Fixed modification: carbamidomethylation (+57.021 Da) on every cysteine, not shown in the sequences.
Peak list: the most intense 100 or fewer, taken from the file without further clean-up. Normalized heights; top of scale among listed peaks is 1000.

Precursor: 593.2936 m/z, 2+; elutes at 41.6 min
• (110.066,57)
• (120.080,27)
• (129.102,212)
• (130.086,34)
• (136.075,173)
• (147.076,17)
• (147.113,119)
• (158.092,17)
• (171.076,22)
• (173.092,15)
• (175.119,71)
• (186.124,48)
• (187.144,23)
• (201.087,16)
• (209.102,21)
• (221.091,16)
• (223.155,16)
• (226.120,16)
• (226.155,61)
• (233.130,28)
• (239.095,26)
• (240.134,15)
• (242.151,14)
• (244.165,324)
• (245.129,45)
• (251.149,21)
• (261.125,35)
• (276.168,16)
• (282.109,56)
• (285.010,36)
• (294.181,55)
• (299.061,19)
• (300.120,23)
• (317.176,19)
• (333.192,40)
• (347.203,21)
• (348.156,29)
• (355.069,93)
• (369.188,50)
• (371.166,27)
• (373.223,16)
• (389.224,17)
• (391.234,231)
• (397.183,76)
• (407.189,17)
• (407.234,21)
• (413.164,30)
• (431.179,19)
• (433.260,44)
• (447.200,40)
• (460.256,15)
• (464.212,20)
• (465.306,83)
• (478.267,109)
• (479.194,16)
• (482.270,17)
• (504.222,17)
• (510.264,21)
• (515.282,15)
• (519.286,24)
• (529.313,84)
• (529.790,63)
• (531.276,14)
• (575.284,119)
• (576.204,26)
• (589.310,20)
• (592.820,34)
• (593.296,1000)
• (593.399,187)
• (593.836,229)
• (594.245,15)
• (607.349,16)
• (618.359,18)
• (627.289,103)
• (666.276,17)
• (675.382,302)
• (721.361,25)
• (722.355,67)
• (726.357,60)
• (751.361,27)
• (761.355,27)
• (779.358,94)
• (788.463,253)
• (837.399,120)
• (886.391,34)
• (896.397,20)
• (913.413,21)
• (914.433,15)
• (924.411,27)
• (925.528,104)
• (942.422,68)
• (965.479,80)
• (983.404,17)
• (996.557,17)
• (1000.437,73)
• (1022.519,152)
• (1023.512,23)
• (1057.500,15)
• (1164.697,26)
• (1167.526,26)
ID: YGKDDSLYPK (confident)
Modified residues: none; Chemical formula: C54H80N12O18; Calculated mass: 1184.5714 Da; Bond coverage: 9 of 9; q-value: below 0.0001; Order taken from the database: none
Peaks accounted for:
147.11,y1
244.17,y2
407.23,y3
607.35,y5
837.40,y7
965.48,y8
1022.52,y9
221.09,b2
464.21,b4
666.28,b6
779.36,b7
942.42,b8
129.10,y1-H2O
130.09,y1-NH3
226.16,y2-H2O
761.36,b7-H2O
924.41,b8-H2O
751.36,a7
593.30,precursor(2+)
431.18,internal DDSL
136.08,Imm-Y
Likely interfering peptide: GQNCVGYMTR/2 at m/z 593.26, with y1 175.12, y2 276.17, y5 627.29, y6 726.36, y7 886.39, y8 1000.44

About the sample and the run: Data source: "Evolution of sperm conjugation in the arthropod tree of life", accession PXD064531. Sample details: organism: Cuerna striata; material: spermatostyles (pooled from several males); extract: SDS-PAGE gel slice, in-gel tryptic digest; fraction: gel slice 4. The digesting enzyme was trypsin. These spectra were measured on Orbitrap Fusion Lumos.